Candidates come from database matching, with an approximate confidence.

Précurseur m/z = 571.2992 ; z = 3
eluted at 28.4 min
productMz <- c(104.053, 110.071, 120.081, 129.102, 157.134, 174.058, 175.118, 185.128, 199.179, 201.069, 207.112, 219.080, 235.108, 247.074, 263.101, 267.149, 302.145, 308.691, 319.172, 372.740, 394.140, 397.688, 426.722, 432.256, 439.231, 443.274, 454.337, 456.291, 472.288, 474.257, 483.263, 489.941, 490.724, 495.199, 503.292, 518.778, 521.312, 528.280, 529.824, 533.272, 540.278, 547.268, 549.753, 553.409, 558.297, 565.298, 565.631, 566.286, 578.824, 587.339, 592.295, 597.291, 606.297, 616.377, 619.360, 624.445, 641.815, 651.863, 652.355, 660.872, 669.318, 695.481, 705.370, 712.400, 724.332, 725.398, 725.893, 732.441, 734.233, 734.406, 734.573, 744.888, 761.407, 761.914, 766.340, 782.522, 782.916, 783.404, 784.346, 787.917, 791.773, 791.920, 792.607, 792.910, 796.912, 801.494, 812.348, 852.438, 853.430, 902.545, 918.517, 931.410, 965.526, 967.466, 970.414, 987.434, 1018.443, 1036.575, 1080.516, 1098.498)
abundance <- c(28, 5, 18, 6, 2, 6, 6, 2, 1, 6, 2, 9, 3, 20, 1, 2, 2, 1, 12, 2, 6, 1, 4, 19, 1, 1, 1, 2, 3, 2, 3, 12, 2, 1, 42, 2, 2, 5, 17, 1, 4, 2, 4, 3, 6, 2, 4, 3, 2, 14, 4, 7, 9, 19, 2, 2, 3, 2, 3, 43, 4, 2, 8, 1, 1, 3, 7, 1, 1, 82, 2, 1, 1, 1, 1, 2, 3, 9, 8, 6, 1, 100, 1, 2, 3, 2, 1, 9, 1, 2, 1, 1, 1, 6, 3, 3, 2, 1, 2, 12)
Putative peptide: HSFRHEWLFPLSR (fairly high, 90%)
PTMs: none
Molecular formula: C81H114N24O18
Monoisotopic mass: 1710.8743 Da
Matched intensity: 8%
Bond coverage: 6 of 12
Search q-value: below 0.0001
Stretches of unproven order: S2-E6, P10-S12
Matched peaks: 110.071 (imm(H)), 120.081 (imm(F)), 175.118 (y1), 397.688 (b6^2), 472.288 (y4), 490.724 (b7^2), 547.268 (b8^2), 565.298 (precursor-18^3), 565.631 (precursor-17^3), 619.360 (y5), 732.441 (y6), 787.917 (y12^2), 918.517 (y7)
Likely also present: MDFFDRTGKIAIGSR [z=3] - 247.074 (b2), 319.172 (y3), 394.140 (b3), 432.256 (y4), 503.292 (y5), 616.377 (y6), 801.494 (y8), 902.545 (y9), 1098.498 (b9)

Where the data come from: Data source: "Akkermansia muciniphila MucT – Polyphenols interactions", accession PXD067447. Sample organism: Akkermansia muciniphila ATCC BAA-835. Sample details: strain: MucT (ATCC BAA-835); material: cells; medium: basal medium; treatment: vehicle control; time: 21 h. Digestion of the proteins employed trypsin. Which instrument and fragmentation? Orbitrap Exploris 480 and HCD.